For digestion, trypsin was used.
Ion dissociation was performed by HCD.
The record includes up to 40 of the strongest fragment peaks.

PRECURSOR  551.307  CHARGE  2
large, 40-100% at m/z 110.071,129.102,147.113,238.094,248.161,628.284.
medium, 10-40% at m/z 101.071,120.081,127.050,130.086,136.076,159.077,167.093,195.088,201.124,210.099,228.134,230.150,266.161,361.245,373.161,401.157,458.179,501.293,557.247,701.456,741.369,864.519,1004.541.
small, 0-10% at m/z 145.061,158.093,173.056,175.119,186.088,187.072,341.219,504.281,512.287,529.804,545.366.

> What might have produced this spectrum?
(carb)-GHYGVALLTK
Reliability: highly likely, 90%

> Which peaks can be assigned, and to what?
y1 +K 147.113, y2 +T 248.161, y3 +L 361.245, y5 +AL 545.366, y7 +GV 701.456, y8 +Y 864.519, y9^2+ +H 501.293, b2 +(carb)-GH 238.094, b3 +Y 401.157, b4 +G 458.179, b5 +V 557.247, b6 +A 628.284, b7 +L 741.369, y1-H2O 129.102, y1-NH3 130.086, y2-H2O 230.150, a2 210.099, a3 373.161, internal-GVA 228.134, internal-GVAL 341.219, immonium H 110.071, immonium Y 136.076

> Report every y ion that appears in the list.
y1, y2, y3, y5, y7, y8 and y9.

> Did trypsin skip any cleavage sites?
No site was missed.

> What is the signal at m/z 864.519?
m/z 864.519, ion y8, the last 8 residues (YGVALLTK), charge 1+.

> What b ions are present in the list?
b2, b3, b4, b5, b6 and b7.